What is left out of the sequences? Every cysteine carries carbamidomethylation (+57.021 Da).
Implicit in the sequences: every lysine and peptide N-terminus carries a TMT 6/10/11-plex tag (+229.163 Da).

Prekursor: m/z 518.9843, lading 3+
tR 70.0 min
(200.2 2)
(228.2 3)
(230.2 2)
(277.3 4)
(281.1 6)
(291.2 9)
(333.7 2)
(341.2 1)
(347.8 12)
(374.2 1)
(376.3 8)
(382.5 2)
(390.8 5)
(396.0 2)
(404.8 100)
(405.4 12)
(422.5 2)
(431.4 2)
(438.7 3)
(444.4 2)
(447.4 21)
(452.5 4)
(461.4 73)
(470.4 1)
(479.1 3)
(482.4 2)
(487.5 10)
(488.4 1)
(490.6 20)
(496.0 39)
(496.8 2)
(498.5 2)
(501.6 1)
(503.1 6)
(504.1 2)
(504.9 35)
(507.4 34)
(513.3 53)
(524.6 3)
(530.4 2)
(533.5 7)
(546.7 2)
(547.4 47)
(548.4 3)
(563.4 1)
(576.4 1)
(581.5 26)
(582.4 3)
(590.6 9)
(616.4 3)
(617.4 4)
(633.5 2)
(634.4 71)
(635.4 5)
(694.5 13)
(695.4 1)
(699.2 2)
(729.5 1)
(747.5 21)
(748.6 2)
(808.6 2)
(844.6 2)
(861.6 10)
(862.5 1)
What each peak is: 376.3 [y1 +K] | 490.6 [y2 +N] | 547.4 [y3 +G] | 747.5 [y5 +TV] | 808.6 [b5] | 404.8 [b5++] | 504.9 [b7++ +TV] | 533.5 [b8++ +G] | 590.6 [b9++ +N] | 496.0 [b7-H2O++] | 581.5 [b9-H2O++] | 452.5 [a2] | 513.3 [p-H2O+++] | 548.4 [y3 isotope] | 748.6 [y5 isotope]
Possible peptides:
#1 HLSQLTVGNK, 95%
Calculated monoisotopic mass: 1553.9295 Da
Backbone bonds with an ion: 4 of 9
Organism: Homo sapiens
Precursor neutral mass: 1553.931 Da

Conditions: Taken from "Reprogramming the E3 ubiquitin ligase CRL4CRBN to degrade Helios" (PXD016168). Sample from Homo sapiens. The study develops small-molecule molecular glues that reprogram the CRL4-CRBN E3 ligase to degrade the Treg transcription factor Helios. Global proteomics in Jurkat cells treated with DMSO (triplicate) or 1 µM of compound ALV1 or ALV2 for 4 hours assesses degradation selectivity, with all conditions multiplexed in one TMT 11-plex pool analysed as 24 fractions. The sample: run type: fraction series; strain: Jurkat; material: cells; health: T-cell acute lymphoblastic leukemia cell line; time: 4 hours; tmt channels: vehicle (DMSO) x3, ALV1 1 µM, ALV2 1 µM; fraction: 19. For digestion, trypsin was used. Setup: Orbitrap Fusion Lumos, CID. Fragment m/z values are accurate only to about 0.5.